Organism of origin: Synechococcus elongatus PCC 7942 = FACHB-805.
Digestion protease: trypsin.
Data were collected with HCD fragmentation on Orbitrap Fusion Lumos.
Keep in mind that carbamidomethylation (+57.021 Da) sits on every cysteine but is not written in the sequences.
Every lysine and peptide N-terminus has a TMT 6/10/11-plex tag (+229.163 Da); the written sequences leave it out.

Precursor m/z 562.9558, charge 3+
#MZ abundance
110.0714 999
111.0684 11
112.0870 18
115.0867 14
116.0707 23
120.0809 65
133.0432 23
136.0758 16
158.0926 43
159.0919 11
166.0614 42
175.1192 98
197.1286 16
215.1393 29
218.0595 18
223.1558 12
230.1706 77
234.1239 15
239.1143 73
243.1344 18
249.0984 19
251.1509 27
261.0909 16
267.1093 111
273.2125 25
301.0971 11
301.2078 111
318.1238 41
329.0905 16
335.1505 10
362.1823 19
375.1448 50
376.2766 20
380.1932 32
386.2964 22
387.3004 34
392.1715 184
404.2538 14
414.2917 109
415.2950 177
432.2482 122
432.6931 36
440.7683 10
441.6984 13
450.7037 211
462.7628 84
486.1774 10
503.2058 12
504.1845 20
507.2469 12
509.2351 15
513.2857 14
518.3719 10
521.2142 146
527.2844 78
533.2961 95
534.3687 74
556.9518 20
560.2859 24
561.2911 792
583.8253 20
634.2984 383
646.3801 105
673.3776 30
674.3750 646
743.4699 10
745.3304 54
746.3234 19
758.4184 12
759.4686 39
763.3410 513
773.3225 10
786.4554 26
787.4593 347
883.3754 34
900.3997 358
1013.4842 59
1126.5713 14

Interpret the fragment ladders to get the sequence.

A precursor at m/z 562.9558 with charge 3+ means a neutral mass of 1685.846 Da.

y series, C-terminal residue first, counted from water plus a proton (19.018):
y1 175.1192: +156.1014 = R
y2 335.1505: +160.0313 = C(+57.02)
y3 392.1715: +57.0210 = G
y4 521.2142: +129.0427 = E
y5 634.2984: +113.0842 = L/I
y6 763.3410: +129.0426 = E
y7 900.3997: +137.0587 = H
y8 1013.4842: +113.0845 = L/I
y9 1126.5713: +113.0871 = L/I
The whole peptide (MH+) lies 560.28 above the last y ion, matching residues not identified by this step

Start at 1.007 (a proton) and follow the b series from the N-terminus:
b1 301.2078: +300.2005 = A with the terminal +229.16
b2 432.2482: +131.0404 = M
b3 561.2911: +129.0429 = E
b4 674.3750: +113.0839 = L/I
b5 787.4593: +113.0843 = L/I

The match is AMEIIHELEGCR (calculated mass 1685.843 Da). Note that the steps do not separate L from I.

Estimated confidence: 99%
What each peak is: imm. H = 110.0714, imm. R-NH3 = 112.0870, imm. C(cam) = 133.0432, y1-NH3 = 158.0926, y1 = 175.1192, internal EI-CO = 215.1393, internal GC = 218.0595, internal IH-CO = 223.1558, whole tag = 230.1706, internal HE-CO = 239.1143, internal EI = 243.1344, internal HE-H2O = 249.0984, internal IH = 251.1509, internal ME = 261.0909, internal HE = 267.1093, a1 = 273.2125, b1 = 301.2078, y2-NH3 = 318.1238, y2 = 335.1505, internal IHE-H2O = 362.1823, y3-NH3 = 375.1448, internal IHE = 380.1932, y3 = 392.1715, a2 = 404.2538, b2 = 432.2482, y7-H2O++ = 441.6984, y7++ = 450.7037, b6++ = 462.7628, y4-H2O = 503.2058, y4-NH3 = 504.1845, y8++ = 507.2469, internal HELE = 509.2351, y4 = 521.2142, b7++ = 527.2844, a3 = 533.2961, prec-H2O+++ = 556.9518, b3 = 561.2911, b8++ = 583.8253, y5 = 634.2984, a4 = 646.3801, b4 = 674.3750, y6-H2O = 745.3304, y6-H2O iso1 = 746.3234, a5 = 759.4686, y6 = 763.3410, b5 = 787.4593, y7-NH3 = 883.3754, y7 = 900.3997, y8 = 1013.4842, y9 = 1126.5713